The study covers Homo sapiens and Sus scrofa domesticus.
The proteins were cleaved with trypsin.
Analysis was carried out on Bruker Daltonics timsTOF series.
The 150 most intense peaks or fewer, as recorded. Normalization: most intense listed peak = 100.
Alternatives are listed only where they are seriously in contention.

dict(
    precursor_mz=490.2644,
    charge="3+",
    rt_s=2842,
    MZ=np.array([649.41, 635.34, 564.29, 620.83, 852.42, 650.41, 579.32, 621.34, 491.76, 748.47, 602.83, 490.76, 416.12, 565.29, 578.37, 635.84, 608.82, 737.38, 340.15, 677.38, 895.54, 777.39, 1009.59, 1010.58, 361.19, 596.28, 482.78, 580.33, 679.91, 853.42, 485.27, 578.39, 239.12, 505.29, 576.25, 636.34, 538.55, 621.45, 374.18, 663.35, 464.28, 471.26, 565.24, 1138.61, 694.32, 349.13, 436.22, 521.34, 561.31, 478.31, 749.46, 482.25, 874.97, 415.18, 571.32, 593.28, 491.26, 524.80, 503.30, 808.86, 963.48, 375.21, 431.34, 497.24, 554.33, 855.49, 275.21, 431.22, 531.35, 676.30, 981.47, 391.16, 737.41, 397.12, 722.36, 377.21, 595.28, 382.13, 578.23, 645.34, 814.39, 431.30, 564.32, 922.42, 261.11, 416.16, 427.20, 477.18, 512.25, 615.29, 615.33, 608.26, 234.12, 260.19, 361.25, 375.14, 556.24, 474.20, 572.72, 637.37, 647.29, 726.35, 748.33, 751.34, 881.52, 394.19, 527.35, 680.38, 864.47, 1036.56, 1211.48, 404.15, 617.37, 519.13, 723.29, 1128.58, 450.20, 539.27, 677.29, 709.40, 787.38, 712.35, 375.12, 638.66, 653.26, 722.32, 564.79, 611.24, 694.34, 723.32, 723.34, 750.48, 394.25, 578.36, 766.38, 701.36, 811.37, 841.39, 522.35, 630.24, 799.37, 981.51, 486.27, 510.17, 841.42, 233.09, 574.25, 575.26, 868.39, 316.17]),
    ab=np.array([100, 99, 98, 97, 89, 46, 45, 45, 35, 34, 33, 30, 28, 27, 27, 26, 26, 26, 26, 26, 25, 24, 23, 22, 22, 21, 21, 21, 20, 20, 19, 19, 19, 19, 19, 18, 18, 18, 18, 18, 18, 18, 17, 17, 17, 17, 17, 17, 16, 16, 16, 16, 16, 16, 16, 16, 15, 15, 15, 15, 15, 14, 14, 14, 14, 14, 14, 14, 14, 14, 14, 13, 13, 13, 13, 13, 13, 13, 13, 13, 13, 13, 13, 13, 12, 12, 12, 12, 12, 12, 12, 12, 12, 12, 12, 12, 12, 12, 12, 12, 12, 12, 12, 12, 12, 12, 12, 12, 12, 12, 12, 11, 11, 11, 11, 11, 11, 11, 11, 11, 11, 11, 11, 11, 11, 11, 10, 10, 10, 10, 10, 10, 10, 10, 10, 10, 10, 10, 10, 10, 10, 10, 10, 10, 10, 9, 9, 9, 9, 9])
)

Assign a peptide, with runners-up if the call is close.
DLLFKDSADGFLK, strong, 90%

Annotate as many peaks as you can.
y(2) = 260.19, int(ADGF) = 391.16, y(4) = 464.28, b(4)-H2O = 471.26, y(9)-NH3++ = 482.25, y(5)-H2O = 561.31, y(10)++ = 564.29, y(5) = 579.32, b(11)-H2O++ = 596.28, b(5) = 617.37, y(11)++ = 620.83, y(12)++ = 677.38, y(7) = 737.38, y(8) = 852.42, y(8) iso1 = 853.42, y(9)-NH3 = 963.48

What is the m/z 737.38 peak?
The ion at m/z 737.38 is y(7), corresponding to the last 7 residues (SADGFLK), charge 1+.

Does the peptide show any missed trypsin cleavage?
The chain stayed uncut after K5, which makes 1.